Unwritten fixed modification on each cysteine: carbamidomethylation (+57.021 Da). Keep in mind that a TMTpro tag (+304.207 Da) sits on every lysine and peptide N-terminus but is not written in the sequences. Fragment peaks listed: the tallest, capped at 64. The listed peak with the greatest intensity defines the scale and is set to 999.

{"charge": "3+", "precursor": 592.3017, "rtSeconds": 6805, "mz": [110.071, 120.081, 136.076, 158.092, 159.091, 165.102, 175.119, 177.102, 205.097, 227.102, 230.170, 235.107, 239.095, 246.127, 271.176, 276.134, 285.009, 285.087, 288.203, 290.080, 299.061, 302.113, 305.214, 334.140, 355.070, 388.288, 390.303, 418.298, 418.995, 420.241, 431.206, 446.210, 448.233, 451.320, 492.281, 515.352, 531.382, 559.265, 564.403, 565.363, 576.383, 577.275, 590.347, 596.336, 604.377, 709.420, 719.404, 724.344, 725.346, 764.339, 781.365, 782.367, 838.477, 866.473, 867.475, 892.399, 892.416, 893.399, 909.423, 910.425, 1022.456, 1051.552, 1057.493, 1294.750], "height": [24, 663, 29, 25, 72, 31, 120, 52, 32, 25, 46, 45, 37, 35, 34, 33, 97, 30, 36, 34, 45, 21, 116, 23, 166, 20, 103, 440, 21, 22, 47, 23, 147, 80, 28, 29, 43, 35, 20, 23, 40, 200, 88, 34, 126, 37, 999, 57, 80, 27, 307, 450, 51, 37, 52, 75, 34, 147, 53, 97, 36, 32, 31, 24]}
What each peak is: 175.12 [y(1)] | 288.20 [y(2)] | 448.23 [y(3)] | 577.28 [y(4)] | 724.34 [y(5)] | 781.37 [y(6)] | 909.42 [y(7)] | 418.30 [b(1)] | 604.38 [b(2)] | 719.40 [b(3)] | 866.47 [b(4)] | 1051.55 [b(6)] | 158.09 [y(1)-NH3] | 271.18 [y(2)-NH3] | 431.21 [y(3)-NH3] | 559.27 [y(4)-H2O] | 764.34 [y(6)-NH3] | 892.40 [y(7)-NH3] | 446.21 [y(7)-H2O++] | 390.30 [a(1)] | 576.38 [a(2)] | 838.48 [a(4)] | 177.10 [GF-CO internal] | 205.10 [GF internal] | 276.13 [FQ internal] | 290.08 [EC internal] | 302.11 [WD internal] | 334.14 [GFE internal] | 120.08 [imm. F] | 159.09 [imm. W] | 305.21 [whole tag]
Sequences that fit:
  LWDFQGFECIR	very strong, 99%
Calculated monoisotopic mass: 1773.8833 Da
Share of listed intensity explained: 67%
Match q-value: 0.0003
Species: Mus musculus
Measured neutral mass: 1773.883 Da
Residues whose order the peaks leave open: none

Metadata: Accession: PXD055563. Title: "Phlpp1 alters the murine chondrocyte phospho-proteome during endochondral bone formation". Species of origin: Mus musculus. Sample conditions: material: chondrocytes; extract: total protein (unenriched); fraction: 01. Protein digestion was performed with trypsin. The measurements were made on Orbitrap Fusion Lumos.